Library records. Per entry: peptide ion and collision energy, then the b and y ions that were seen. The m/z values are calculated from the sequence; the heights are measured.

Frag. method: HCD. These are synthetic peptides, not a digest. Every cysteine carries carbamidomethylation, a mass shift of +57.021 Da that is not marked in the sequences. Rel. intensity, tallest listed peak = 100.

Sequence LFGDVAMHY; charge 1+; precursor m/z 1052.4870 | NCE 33
182.0812 [1] = y1
261.1598 [7] = b2
318.1812 [2] = b3
319.1401 [100] = y2
433.2082 [19] = b4
450.1806 [28] = y3
521.2177 [23] = y4
532.2766 [5] = b5
603.3137 [17] = b6
620.2861 [11] = y5
734.3542 [7] = b7
735.3130 [2] = y6
792.3345 [11] = y7
871.4131 [23] = b8
939.4029 [5] = y8

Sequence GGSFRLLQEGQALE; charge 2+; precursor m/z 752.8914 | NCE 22
148.0604 [18] = y1
261.1445 [27] = y2
332.1816 [11] = y3
460.2402 [6] = y4
494.7642 [3] = b9 2+
517.2617 [7] = y5
523.2749 [6] = b10 2+
587.3042 [19] = b11 2+
622.8228 [100] = b12 2+
646.3043 [10] = y6
652.3539 [4] = y11 2+
679.3647 [73] = b13 2+
731.4199 [16] = b7
774.3629 [9] = y7
859.4785 [10] = b8
988.5211 [12] = b9
1045.5425 [13] = b10
1173.6011 [19] = b11
1244.6382 [24] = b12

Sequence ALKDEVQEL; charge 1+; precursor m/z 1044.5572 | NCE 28
132.1019 [3] = y1
313.2234 [10] = b3
389.2031 [9] = y3
428.2504 [29] = b4
557.2930 [64] = b5
656.3614 [100] = b6
784.4199 [58] = b7
860.4360 [35] = y7
913.4625 [72] = b8
973.5201 [6] = y8

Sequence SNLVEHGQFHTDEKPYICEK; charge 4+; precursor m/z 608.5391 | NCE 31
147.1128 [36] = y1
202.0822 [100] = b2
276.1554 [6] = y2
315.1663 [37] = b3
405.1967 [34] = y6 2+
436.1860 [25] = y3
469.2442 [9] = y7 2+
533.7655 [8] = y8 2+
549.2701 [18] = y4
575.2755 [8] = b10 2+
591.2790 [13] = y9 2+
630.2931 [58] = y15 3+
641.8029 [19] = y10 2+
673.3073 [30] = y16 3+
683.3127 [7] = b12 2+
706.3301 [37] = y17 3+
710.3323 [22] = y11 2+
712.3334 [21] = y5
744.0248 [36] = y18 3+
809.3862 [92] = y6
811.8815 [9] = b14 2+
876.4065 [30] = y14 2+
937.4811 [6] = y7
944.9360 [13] = y15 2+
1009.4573 [14] = y16 2+
1012.4847 [6] = b9
1066.5238 [5] = y8
1181.5507 [5] = y9
1282.5984 [7] = y10

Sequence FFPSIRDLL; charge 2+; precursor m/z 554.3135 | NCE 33
132.1019 [3] = y1
245.1860 [1] = y2
295.1441 [5] = b2
407.2451 [57] = y7 2+
480.7793 [1] = y8 2+
516.3140 [3] = y4
629.3981 [9] = y5
716.4301 [33] = y6
813.4828 [100] = y7
863.4410 [1] = b7
960.5513 [1] = y8
976.5251 [1] = b8